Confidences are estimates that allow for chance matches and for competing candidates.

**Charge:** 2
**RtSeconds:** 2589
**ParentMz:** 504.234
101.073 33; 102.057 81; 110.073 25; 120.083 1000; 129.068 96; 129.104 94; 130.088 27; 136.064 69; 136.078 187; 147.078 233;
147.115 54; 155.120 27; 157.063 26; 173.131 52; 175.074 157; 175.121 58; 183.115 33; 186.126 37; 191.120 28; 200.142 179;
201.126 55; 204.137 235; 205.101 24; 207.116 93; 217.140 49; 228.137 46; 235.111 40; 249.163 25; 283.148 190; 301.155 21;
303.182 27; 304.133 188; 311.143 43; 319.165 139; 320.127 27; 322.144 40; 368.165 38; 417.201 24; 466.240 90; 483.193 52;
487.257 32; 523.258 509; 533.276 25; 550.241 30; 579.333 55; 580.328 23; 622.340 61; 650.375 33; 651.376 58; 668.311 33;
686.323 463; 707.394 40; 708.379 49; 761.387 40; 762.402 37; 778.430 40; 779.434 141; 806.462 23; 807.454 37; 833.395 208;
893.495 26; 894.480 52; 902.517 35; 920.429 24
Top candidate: SSFYGFDGK
Conf.: confident
Mods: none | Chemical formula: C47H62N10O15 | Monoisotopic mass: 1006.4396 Da | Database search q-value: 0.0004 | Measured neutral mass: 1006.453 Da
Fragment ions:
- Imm-F, 120.083
- y1-H2O, 129.104
- y1-NH3, 130.088
- Imm-Y, 136.078
- a2, 147.078
- y1, 147.115
- b2-H2O, 157.063
- b2, 175.074
- y2-H2O, 186.126
- y2, 204.137
- GF internal, 205.101
- SF-CO internal, 207.116
- SF internal, 235.111
- FY-CO internal, 283.148
- y3-H2O, 301.155
- b3-H2O, 304.133
- FY internal, 311.143
- y3, 319.165
- GFD internal, 320.127
- b3, 322.144
- FYG internal, 368.165
- y7++, 417.201
- y4, 466.240
- YGFD internal, 483.193
- y5, 523.258
- y6-H2O, 668.311
- y6, 686.323
- y7, 833.395
- y8, 920.429

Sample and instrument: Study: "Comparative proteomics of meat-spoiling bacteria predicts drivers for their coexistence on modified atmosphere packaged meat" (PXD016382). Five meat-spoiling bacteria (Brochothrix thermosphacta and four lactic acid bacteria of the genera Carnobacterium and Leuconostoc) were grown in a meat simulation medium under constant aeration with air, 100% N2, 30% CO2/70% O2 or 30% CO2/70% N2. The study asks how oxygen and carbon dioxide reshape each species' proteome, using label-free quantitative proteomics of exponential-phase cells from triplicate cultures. The sample: material: bacterial cells; medium: meat simulation medium; time: exponential growth phase. Digestion protease: trypsin. Acquisition: HCD on Q Exactive HF-X.